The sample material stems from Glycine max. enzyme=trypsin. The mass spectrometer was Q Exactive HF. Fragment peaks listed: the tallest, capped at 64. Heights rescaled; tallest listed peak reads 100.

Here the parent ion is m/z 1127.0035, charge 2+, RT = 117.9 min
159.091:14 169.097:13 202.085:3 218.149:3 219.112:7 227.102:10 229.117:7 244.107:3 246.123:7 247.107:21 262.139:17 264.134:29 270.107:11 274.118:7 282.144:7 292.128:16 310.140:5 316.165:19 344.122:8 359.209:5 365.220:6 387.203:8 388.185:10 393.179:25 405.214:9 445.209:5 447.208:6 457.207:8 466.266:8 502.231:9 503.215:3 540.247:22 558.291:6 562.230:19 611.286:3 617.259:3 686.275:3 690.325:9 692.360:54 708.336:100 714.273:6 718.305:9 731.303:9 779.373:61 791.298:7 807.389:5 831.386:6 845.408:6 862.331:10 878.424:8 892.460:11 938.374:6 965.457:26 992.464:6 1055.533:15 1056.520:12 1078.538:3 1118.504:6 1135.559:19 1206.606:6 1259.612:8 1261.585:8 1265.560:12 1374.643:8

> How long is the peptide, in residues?
19 amino acid residues.

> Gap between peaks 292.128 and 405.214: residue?
The gap equals 113.086 and corresponds to leucine or isoleucine (L/I), which has a residue mass of 113.084.

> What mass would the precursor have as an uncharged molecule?
From (m/z − 1.00728) × 2 we get 2251.992 Da.

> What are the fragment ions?
| m/z | ion |
|---|---|
| 262.139 | y2 +DK |
| 393.179 | y3 +M |
| 540.247 | y4 +F |
| 611.286 | y5 +A |
| 708.336 | y6 +P |
| 779.373 | y7 +A |
| 892.460 | y8 +I |
| 1055.533 | y9 +Y |
| 1259.612 | y11 +GF |
| 1374.643 | y12 +D |
| 292.128 | b2 +QY |
| 405.214 | b3 +L |
| 690.325 | y6-18 |
| 274.118 | b2-18 |
| 387.203 | b3-18 |
| 388.185 | b3-17 |
| 502.231 | b4-18 |
| 503.215 | b4-17 |
| 617.259 | b5-17 |
| 731.303 | b6-17 |
| 862.331 | b7-17 |
| 264.134 | a2 |
| 169.097 | AP internal |
| 219.112 | AF internal |
| 229.117 | LD internal |
| 316.165 | PAF internal |
| 344.122 | DNN internal |
| 447.208 | PAFM internal |
| 457.207 | LDNN internal |
| 562.230 | PAFMD internal |

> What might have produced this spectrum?
QYLDNNMDGFYIAPAFMDK (confidence 99%)

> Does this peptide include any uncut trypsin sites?
No missed sites.

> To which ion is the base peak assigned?
The peak at m/z 708.336 is assigned to y6, which represents the last 6 residues (PAFMDK), charge 1+.

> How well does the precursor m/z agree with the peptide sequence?
The expected m/z is 1127.0032, making the error +0.3 ppm.